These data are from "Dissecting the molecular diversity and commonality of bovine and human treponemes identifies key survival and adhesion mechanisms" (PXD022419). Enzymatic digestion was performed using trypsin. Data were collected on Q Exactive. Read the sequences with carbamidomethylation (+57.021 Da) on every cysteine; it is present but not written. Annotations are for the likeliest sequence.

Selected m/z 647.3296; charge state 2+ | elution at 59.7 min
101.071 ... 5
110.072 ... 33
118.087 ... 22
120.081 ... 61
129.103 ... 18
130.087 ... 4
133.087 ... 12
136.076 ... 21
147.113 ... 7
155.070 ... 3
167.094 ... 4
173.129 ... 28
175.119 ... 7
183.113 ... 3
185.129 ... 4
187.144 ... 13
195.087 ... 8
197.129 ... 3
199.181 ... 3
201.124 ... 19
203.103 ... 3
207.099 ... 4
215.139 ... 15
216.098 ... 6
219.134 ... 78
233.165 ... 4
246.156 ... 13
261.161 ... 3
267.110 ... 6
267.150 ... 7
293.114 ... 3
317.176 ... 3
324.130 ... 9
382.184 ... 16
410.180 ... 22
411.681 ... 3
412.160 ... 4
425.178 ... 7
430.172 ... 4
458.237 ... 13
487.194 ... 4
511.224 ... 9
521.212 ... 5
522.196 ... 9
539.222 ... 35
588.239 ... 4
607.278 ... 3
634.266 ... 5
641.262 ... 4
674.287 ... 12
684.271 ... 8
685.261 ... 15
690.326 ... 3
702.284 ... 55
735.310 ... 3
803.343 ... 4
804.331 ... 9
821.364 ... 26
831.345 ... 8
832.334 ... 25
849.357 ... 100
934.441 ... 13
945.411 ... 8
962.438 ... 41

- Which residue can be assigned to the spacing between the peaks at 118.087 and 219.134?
  Observed difference: 101.047. Matching residue: threonine (T). Residue mass: 101.048.

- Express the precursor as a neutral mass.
  1292.645 Da, calculated as (m/z − 1.00728) × 2.

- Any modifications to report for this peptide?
  No.

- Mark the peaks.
  118.087 = y1; 219.134 = y2; 216.098 = b2; 410.180 = b4; 539.222 = b5; 702.284 = b6; 849.357 = b7; 425.178 = b7^2; 962.438 = b8; 201.124 = y2-18; 521.212 = b5-18; 522.196 = b5-17; 684.271 = b6-18; 685.261 = b6-17; 831.345 = b7-18; 832.334 = b7-17; 945.411 = b8-17; 382.184 = a4; 511.224 = a5; 674.287 = a6; 821.364 = a7; 934.441 = a8; 167.094 = internal-GH-28; 187.144 = internal-IT-28; 195.087 = internal-GH; 197.129 = internal-IT-18; 215.139 = internal-IT; 233.165 = internal-FI-28; 261.161 = internal-FI; 267.110 = internal-HE; 293.114 = internal-EY; 324.130 = internal-GHE; 412.160 = internal-HEY-18; 430.172 = internal-HEY; 487.194 = internal-GHEY; 110.072 = Imm-H; 120.081 = Imm-F; 136.076 = Imm-Y

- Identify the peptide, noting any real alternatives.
  NTGHEYFIITV
Confidence in the match: very high, 99%

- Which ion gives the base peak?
  The peak at m/z 849.357 is the ion b7, which here means the first 7 residues (NTGHEYF), charge 1+.

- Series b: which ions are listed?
  b2, b4, b5, b6, b7 and b8.